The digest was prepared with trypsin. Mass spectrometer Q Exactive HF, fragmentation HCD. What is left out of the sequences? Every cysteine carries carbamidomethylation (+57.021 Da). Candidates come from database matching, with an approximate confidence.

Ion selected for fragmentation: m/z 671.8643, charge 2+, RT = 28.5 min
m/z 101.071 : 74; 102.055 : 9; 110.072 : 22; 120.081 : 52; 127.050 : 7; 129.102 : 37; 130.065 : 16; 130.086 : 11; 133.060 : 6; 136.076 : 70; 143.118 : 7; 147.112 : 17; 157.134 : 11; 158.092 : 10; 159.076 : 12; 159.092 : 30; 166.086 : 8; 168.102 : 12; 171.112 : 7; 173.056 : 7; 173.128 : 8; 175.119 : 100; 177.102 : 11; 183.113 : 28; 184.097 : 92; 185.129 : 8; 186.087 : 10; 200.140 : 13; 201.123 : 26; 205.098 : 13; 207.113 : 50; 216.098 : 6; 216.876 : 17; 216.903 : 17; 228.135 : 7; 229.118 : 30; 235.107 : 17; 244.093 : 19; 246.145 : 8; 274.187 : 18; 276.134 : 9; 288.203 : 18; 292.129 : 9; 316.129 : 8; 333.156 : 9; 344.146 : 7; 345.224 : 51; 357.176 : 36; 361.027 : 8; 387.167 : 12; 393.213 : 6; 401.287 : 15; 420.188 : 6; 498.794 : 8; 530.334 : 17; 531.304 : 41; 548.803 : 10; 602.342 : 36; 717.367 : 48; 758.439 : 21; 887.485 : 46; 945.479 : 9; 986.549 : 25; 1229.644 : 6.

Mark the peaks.
immonium Q 101.07 | immonium E 102.06 | y1-NH3 158.09 | y1 175.12 | a2 201.12 | b2 229.12 | y2 288.20 | b3 357.18 | y3 401.29 | y4 530.33 | y8-H2O++ 548.80 | y5 758.44 | y6 887.49 | y7 986.55 | y9 1229.64

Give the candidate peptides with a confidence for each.
- LDQVEK(succ)ELLR (very high)